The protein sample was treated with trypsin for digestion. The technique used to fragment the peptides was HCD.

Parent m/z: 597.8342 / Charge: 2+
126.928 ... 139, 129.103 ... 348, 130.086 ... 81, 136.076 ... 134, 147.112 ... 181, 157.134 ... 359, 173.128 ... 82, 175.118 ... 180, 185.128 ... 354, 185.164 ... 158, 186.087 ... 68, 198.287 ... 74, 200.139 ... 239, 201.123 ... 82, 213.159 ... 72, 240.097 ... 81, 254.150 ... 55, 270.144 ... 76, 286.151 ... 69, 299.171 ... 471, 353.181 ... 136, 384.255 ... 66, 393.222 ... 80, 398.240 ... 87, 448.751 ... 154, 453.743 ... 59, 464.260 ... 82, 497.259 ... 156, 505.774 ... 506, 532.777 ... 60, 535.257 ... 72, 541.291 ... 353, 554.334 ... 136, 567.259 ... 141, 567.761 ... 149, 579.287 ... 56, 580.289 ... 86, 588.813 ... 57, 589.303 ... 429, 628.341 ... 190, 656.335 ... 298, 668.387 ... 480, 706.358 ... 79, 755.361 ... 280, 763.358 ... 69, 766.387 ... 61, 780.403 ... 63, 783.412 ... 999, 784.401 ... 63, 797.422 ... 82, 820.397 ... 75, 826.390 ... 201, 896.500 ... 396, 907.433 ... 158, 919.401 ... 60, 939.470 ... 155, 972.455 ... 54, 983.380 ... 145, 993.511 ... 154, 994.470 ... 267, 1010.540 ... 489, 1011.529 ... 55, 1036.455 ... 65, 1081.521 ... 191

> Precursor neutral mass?
That works out to 1193.654 Da: (m/z − 1.00728) × 2.

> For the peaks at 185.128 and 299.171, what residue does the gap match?
The two peaks differ by 114.043; this matches asparagine (N), residue mass 114.043.

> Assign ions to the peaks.
147.112,y1
398.240,y4
554.334,y5
668.387,y6
783.412,y7
896.500,y8
448.751,y8^2+
1010.540,y9
505.774,y9^2+
541.291,y10^2+
185.128,b2
299.171,b3
797.422,b7
129.103,y1-H2O
130.086,y1-NH3
766.387,y7-NH3
993.511,y9-NH3
497.259,y9-NH3^2+
532.777,y10-NH3^2+
780.403,b7-NH3
157.134,a2
186.087,internal-AN

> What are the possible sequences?
LANLDNRPPGK
Est. probability: 99%